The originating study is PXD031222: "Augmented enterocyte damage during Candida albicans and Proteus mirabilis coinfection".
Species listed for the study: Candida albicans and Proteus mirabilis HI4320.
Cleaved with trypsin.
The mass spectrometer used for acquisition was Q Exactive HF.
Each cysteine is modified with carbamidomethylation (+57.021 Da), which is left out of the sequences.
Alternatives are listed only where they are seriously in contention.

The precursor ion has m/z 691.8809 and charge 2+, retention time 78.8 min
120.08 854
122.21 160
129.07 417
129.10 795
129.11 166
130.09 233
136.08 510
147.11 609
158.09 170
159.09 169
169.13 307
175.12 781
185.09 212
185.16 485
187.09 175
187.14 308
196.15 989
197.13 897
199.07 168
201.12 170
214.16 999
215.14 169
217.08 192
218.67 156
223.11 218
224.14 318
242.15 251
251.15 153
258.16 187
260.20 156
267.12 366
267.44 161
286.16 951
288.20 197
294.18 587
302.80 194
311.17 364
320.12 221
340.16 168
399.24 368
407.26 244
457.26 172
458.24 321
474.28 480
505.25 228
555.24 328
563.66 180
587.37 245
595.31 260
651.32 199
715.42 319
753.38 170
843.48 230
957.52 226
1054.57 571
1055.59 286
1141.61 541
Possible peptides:
- QISPNQQIWLR, 0.99
PTMs: none
Formula: C62H99N19O17
Precursor mass error: +0.4 ppm
Backbone bonds with an ion: 9 of 10
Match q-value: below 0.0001
From protein: Polyphosphate kinase (ppk, B4EY92)
Residues: 117-127
Protein's organism: Proteus mirabilis
What each peak is: 129.11 imm. R; 158.09 y1-NH3; 159.09 imm. W; 175.12 y1; 214.16 a2; 224.14 b2-H2O; 242.15 b2; 288.20 y2; 311.17 b3-H2O; 340.16 internal PNQ; 457.26 y3-NH3; 474.28 y3; 587.37 y4; 651.32 b6-NH3; 715.42 y5; 843.48 y6; 957.52 y7; 1054.57 y8; 1141.61 y9